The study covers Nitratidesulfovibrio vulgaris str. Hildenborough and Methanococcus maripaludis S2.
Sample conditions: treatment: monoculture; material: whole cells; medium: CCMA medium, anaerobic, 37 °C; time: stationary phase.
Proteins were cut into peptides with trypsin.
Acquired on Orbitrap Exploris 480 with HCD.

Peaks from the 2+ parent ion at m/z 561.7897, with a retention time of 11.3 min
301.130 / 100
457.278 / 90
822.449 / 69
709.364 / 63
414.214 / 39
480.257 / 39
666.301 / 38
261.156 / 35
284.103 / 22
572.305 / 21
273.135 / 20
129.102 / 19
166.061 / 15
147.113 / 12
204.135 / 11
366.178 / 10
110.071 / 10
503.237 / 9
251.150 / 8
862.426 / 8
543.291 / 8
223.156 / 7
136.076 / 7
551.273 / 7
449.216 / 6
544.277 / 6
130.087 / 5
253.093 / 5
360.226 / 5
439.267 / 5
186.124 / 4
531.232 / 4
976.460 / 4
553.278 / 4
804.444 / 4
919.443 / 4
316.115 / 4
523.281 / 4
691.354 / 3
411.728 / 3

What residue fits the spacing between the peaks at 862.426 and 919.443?
The separation is 57.017, consistent with glycine (G) at residue mass 57.021.

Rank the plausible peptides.
YHIHDPVGGK (very high)

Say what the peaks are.
110.07 -> imm H; 129.10 -> y1-18; 130.09 -> y1-17; 136.08 -> imm Y; 147.11 -> y1; 186.12 -> y2-18; 204.14 -> y2; 223.16 -> int(HI-28); 251.15 -> int(HI); 253.09 -> int(HD); 261.16 -> y3; 273.14 -> a2; 301.13 -> b2; 360.23 -> y4; 366.18 -> int(IHD); 411.73 -> y8(2+); 414.21 -> b3; 449.22 -> int(HDPV); 457.28 -> y5; 480.26 -> y9(2+); 503.24 -> int(HIHD); 523.28 -> a4; 551.27 -> b4; 553.28 -> p-17(2+); 572.31 -> y6; 666.30 -> b5; 691.35 -> y7-18; 709.36 -> y7; 804.44 -> y8-18; 822.45 -> y8; 862.43 -> b7; 919.44 -> b8; 976.46 -> b9

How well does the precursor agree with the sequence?
Theoretical m/z 561.7882; mass error +2.7 ppm.

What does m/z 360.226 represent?
The peak at m/z 360.226 is y4: the last 4 residues (VGGK), charge 1+.

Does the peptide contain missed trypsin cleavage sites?
No missed sites.